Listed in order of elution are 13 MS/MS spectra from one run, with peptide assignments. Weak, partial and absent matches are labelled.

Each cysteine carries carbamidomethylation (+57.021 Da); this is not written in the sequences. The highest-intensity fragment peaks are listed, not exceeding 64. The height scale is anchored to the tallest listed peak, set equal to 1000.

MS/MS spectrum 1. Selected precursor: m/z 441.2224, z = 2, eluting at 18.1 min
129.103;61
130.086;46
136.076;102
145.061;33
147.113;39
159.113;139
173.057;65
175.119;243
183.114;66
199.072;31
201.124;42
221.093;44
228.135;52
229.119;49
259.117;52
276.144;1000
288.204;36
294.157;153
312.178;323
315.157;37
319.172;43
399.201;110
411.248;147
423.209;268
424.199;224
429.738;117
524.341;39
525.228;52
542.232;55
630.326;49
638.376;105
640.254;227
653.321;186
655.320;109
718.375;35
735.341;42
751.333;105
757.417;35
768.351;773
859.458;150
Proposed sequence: IDENLQK + a sodium ion in place of a proton (+21.982 Da) (site open)
Confidence in the match: highly likely, 90%
Ions assigned:
y1: 147.113
y5: 653.321
y6: 768.351
b2: 229.119
y1-H2O: 129.103
y1-NH3: 130.086
y6-NH3: 751.333
a2: 201.124

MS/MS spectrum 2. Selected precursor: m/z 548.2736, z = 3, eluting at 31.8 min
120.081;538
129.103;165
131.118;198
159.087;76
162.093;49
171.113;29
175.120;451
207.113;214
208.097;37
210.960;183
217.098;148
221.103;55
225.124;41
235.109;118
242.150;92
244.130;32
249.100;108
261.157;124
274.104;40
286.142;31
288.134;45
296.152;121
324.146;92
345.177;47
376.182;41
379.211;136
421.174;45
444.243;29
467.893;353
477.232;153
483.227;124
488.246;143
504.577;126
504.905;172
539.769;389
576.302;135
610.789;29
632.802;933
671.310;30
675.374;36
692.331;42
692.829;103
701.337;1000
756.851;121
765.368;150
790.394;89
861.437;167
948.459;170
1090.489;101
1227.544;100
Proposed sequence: none found

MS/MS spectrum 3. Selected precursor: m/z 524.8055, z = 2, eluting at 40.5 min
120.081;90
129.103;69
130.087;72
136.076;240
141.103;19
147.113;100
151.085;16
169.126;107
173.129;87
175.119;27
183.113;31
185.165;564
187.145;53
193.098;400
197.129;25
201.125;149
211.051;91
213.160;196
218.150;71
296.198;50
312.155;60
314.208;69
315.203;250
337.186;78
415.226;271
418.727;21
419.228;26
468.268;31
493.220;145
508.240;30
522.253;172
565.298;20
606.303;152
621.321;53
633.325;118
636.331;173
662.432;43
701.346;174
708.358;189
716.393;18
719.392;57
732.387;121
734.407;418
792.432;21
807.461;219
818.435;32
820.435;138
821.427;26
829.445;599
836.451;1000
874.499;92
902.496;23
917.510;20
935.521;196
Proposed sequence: IVTVAIDPAK + a sodium ion in place of a proton (+21.982 Da) (site open)
Confidence in the match: highly likely, 90%
Ions assigned:
y1: 147.113
y2: 218.150
y3: 315.203
y5: 565.298
y6: 636.331
y8: 836.451
y8++: 418.727
y9: 935.521
y9++: 468.268
b2: 213.160
b3: 314.208
b7: 734.407
b9: 902.496
y1-H2O: 129.103
y1-NH3: 130.087
y2-NH3: 201.125
y8-H2O: 818.435
y9-H2O: 917.510
b3-H2O: 296.198
b7-H2O: 716.393
a2: 185.165
a9: 874.499

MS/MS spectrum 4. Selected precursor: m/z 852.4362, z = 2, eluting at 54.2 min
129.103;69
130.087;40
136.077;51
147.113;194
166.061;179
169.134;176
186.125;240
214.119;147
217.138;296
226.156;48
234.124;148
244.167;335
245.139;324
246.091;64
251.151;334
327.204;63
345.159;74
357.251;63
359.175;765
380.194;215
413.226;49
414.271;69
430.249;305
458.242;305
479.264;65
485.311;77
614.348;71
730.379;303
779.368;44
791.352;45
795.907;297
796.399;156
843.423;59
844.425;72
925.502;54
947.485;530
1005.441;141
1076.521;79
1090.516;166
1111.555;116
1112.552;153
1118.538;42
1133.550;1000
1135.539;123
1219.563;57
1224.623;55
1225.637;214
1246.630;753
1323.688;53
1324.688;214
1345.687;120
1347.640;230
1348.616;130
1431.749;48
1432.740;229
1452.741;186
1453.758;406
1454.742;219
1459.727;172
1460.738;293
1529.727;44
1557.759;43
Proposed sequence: IMNVIGEPVDEAGPIK with a sodium ion in place of a proton (+21.982 Da); the site is not settled
Confidence in the match: highly likely, 90%
Ions assigned:
y1: 147.113
y3: 357.251
y4: 414.271
y5: 485.311
y6: 614.348
y9: 925.502
y10: 1076.521
y11: 1133.550
y12: 1246.630
y13: 1345.687
y14: 1459.727
y14++: 730.379
y15++: 795.907
b3: 359.175
b4: 458.242
b7: 779.368
b10: 1090.516
b11: 1219.563
b13: 1347.640
b15: 1557.759
y1-H2O: 129.103
y1-NH3: 130.087
a2: 217.138
a4: 430.249
p-H2O++: 843.423
internal NV-CO: 186.125
internal NV: 214.119
internal MN: 246.091
internal NVI: 327.204
internal MNV: 345.159
y14 isotope: 1460.738

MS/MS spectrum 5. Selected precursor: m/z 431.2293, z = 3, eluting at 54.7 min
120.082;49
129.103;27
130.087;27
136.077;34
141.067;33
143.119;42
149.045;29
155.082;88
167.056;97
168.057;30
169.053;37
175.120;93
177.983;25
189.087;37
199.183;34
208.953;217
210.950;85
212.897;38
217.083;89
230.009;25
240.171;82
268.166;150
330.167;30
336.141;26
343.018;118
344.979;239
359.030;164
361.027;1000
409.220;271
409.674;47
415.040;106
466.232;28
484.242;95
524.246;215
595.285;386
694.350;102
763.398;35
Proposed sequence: SELPGIVADYAR selected as M+1
Confidence in the match: almost certain, 99%
Calculated mass: 1289.6616 Da
Ions assigned:
y1: 175.120
y3: 409.220
y4: 524.246
y5: 595.285
y6: 694.350
b2: 217.083
b3: 330.167
b5: 484.242
b5-H2O: 466.232
a2: 189.087
internal LPG: 268.166
Y immonium: 136.077

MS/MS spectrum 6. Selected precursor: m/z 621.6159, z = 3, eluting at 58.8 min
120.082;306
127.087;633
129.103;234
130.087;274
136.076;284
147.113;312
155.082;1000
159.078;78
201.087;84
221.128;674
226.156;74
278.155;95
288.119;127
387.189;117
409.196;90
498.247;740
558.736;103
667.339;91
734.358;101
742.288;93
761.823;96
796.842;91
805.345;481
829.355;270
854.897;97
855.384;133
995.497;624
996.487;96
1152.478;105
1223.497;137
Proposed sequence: GPVSAEVAATEYEQMMK, carrying a sodium ion in place of a proton (+21.982 Da) at an undetermined site
Confidence in the match: highly likely, 90%
Ions assigned:
y1: 147.113
y2: 278.155
y3: 409.196
y6: 829.355
y9: 1152.478
y10: 1223.497
y13++: 761.823
y14++: 805.345
y15++: 854.897
b2: 155.082
y1-H2O: 129.103
y1-NH3: 130.087
y14-NH3++: 796.842
a2: 127.087
a3: 226.156
internal SA: 159.078
internal AE: 201.087
internal SAE: 288.119
internal VSAE: 387.189
Y immonium: 136.076

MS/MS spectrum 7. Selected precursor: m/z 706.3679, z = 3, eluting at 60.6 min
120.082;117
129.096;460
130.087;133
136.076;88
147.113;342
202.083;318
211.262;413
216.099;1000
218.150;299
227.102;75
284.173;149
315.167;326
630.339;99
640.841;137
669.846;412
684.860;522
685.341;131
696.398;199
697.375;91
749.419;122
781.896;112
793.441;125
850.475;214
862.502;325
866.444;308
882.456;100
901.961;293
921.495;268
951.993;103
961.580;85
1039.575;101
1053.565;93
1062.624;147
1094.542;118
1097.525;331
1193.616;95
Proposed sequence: TNVAGIYAIGDVAGPPMLAHK plus a sodium ion in place of a proton (+21.982 Da), site not determined
Confidence in the match: highly likely, 90%
Ions assigned:
y1: 147.113
y2: 284.173
y6: 696.398
y7: 793.441
y8: 850.475
y9: 921.495
y17++: 866.444
y18++: 901.961
b2: 216.099
b3: 315.167
b11: 1097.525
y1-NH3: 130.087
Y immonium: 136.076

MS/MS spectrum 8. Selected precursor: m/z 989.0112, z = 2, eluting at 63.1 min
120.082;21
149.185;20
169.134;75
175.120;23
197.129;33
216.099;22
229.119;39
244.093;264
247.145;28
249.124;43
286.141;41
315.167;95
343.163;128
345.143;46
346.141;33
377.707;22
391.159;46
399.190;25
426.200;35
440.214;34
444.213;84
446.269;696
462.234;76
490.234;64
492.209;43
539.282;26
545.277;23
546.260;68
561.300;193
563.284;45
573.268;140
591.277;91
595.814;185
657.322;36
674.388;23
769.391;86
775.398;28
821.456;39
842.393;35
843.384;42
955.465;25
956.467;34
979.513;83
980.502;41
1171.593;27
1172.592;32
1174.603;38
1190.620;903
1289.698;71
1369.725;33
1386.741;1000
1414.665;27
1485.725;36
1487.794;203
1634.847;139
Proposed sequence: GGEVFTPVPNGTFLN[+0.9840]GITR
Confidence in the match: almost certain, 99%
Calculated mass: 1976.0003 Da
Ions assigned:
y1: 175.120
y4: 446.269
y5: 561.300
y6: 674.388
y7: 821.456
y9: 979.513
y11: 1190.620
y11++: 595.814
y12: 1289.698
y13: 1386.741
y14: 1487.794
y15: 1634.847
b3: 244.093
b4: 343.163
b5: 490.234
b6: 591.277
y11-H2O: 1172.592
y13-NH3: 1369.725
b6-H2O: 573.268
b8-H2O: 769.391
a3: 216.099
a4: 315.167
a5: 462.234
a6: 563.284
p-NH3++: 980.502
internal PV-CO: 169.134
internal PV: 197.129
internal EV: 229.119
internal VF: 247.145
internal FT: 249.124
internal GEV: 286.141
F immonium: 120.082

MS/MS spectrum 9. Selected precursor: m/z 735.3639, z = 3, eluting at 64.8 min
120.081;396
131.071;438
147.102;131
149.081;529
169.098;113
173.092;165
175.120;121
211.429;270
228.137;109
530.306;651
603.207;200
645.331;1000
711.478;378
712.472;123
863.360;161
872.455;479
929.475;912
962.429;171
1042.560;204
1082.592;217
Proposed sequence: AEPETCDLFVIGGGIN[+0.9840]GAGVAR
Confidence in the match: highly likely, 90%
Calculated mass: 2203.0579 Da
Ions assigned:
y1: 175.120
y6: 530.306
y7: 645.331
y10: 872.455
y11: 929.475
y12: 1042.560
a2: 173.092
internal PETCD: 603.207
F immonium: 120.081

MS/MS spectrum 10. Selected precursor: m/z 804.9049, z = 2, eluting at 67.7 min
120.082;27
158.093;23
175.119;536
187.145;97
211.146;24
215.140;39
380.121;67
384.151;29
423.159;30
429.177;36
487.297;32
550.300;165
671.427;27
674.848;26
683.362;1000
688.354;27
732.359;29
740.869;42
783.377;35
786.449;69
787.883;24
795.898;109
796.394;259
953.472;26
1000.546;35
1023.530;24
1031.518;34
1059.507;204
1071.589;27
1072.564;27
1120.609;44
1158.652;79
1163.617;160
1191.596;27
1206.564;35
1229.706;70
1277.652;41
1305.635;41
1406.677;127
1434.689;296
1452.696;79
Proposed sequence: AGDNAPLAVVEFVER with a sodium ion in place of a proton (+21.982 Da); the site is not settled
Confidence in the match: highly likely, 90%
Ions assigned:
y1: 175.119
y4: 550.300
y10: 1158.652
y11: 1229.706
y13++: 740.869
b4: 380.121
b11: 1059.507
b12: 1206.564
b13: 1305.635
b14: 1434.689
y1-NH3: 158.093
y13-NH3++: 732.359
a11: 1031.518
a13: 1277.652
p-H2O++: 795.898
p-NH3++: 796.394
internal PL: 211.146
F immonium: 120.082

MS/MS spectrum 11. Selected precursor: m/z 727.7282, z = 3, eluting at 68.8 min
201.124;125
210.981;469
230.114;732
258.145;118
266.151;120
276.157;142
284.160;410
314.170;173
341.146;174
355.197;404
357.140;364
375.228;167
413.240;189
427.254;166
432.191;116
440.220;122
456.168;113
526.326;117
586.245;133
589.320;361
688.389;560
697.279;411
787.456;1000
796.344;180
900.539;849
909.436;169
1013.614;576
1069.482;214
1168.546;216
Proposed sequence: ISTAPGSDPDQVILVVDVVEK
Confidence in the match: highly likely, 90%
Calculated mass: 2180.1576 Da | Specificity: one end was not made by the enzyme
Ions assigned:
y2: 276.157
y3: 375.228
y5: 589.320
y6: 688.389
y7: 787.456
y8: 900.539
y9: 1013.614
b2: 201.124
b11: 1069.482
b12: 1168.546
y2-H2O: 258.145
b3-H2O: 284.160
b4-H2O: 355.197
internal VVD: 314.170
internal PDQ: 341.146
internal PGSD: 357.140
internal VVDV: 413.240
internal LVVD: 427.254

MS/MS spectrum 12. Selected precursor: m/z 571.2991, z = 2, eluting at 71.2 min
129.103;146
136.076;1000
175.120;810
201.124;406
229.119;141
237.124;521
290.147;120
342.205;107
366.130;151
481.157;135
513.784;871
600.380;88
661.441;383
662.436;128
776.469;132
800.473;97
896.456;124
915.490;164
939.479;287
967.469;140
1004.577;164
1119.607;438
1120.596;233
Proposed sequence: DLDDFIILR + a sodium ion in place of a proton (+21.982 Da) (site open)
Confidence in the match: highly likely, 90%
Ions assigned:
y1: 175.120
y5: 661.441
y6: 776.469
y8++: 513.784
b2: 229.119
b3: 366.130
b4: 481.157
b8: 967.469
y7-NH3: 896.456
a2: 201.124
a8: 939.479

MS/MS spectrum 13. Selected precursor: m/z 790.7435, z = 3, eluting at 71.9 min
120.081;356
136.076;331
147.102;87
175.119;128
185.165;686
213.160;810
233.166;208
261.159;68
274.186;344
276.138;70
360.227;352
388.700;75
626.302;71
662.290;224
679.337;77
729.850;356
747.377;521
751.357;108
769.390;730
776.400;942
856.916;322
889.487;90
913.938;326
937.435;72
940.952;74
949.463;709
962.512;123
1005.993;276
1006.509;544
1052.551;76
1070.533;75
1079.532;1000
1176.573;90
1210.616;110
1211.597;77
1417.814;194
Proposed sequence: no peptide assigned

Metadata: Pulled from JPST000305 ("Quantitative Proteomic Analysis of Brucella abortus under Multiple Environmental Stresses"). Source species: Brucella abortus. The sample: strain: 104-M; material: cells. Enzyme used for proteolysis: trypsin. Analysis was carried out on Q Exactive.